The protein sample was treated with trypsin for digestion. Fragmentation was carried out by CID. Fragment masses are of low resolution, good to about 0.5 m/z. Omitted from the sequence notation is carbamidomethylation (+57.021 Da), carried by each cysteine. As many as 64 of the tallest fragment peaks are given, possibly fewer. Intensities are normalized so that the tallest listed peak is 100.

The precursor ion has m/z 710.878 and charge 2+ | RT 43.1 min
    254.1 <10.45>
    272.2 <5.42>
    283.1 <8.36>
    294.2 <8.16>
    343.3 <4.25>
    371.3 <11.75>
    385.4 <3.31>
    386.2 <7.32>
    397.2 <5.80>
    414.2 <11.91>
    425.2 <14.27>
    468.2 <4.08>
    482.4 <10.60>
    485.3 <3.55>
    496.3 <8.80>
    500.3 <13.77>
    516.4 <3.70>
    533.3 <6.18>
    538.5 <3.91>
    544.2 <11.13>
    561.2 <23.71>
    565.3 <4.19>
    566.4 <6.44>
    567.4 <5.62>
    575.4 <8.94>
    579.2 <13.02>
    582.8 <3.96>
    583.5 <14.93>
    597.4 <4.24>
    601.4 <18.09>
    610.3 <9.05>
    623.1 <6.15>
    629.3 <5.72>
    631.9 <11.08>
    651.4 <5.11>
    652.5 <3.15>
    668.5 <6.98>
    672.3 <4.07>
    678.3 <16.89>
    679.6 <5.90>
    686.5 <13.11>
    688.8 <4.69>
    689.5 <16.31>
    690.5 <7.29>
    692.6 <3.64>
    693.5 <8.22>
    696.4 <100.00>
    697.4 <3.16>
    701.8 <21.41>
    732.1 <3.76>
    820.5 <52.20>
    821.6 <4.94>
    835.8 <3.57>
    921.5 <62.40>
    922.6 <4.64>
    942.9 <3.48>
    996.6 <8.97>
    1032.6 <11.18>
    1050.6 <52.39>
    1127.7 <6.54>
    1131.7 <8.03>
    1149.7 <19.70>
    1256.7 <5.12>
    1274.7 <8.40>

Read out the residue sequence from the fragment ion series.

The precursor ion at m/z 710.878 carries charge 2+, so its neutral mass is 1419.741 Da.

y series, read from the C-terminus, starting from water plus a proton (19.018):
y2 294.2: +275.2 = possibly C(+57.02) + D, or F + K/Q, or K/Q + M(+15.99)
y3 425.2: +131.0 = M
y4 496.3: +71.1 = A
y5 610.3: +114.0 = N
y7 820.5: +210.2 = possibly L/I + P
y8 921.5: +101.0 = T
y9 1050.6: +129.1 = E
y10 1149.7: +99.1 = V
Gap from the last y ion to MH+: 271.0 = possibly D + R

b series (read from the N-terminus; start 1.007, a proton):
b ion 272.2: +271.2 = possibly D + R
b ion 371.3: +99.1 = V
b ion 500.3: +129.0 = E
b ion 601.4: +101.1 = T
b ion 996.6: +395.2 = a stretch that the mass alone does not identify
b ion 1127.7: +131.1 = M
b ion 1274.7: +147.0 = F
Subtract the last b ion from the whole peptide (MH+, less water): 128.0 = K/Q

What the steps support is [271.2 Da]VET[210.2 Da]NAMF(K/Q); they leave the rest open.

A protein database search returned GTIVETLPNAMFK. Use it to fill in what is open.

- GTI: calculated 271.153, observed 271.2
- LP: calculated 210.137, observed 210.2
The whole peptide comes to 1419.743 Da, against 1419.741 measured.

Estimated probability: 99%
Peak identities: 696.4 -> b7-H2O | 921.5 -> y8 | 1050.6 -> y9 | 820.5 -> y7 | 701.8 -> precursor-H2O 2+ | 1149.7 -> y10 | 601.4 -> b6 | 425.2 -> y3 | 500.3 -> b5 | 686.5 -> a7 | 371.3 -> b4 | 1032.6 -> y9-H2O | 631.9 -> y11 2+ | 482.4 -> b5-H2O | 254.1 -> b3-H2O | 610.3 -> y5 | 996.6 -> b10 | 575.4 -> y10 2+ | 496.3 -> y4 | 1274.7 -> b12 | 294.2 -> y2 | 1127.7 -> b11 | 566.4 -> y10-H2O 2+ | 272.2 -> b3 | 1256.7 -> b12-H2O | 821.6 -> y7 isotope | 922.6 -> y8 isotope | 343.3 -> a4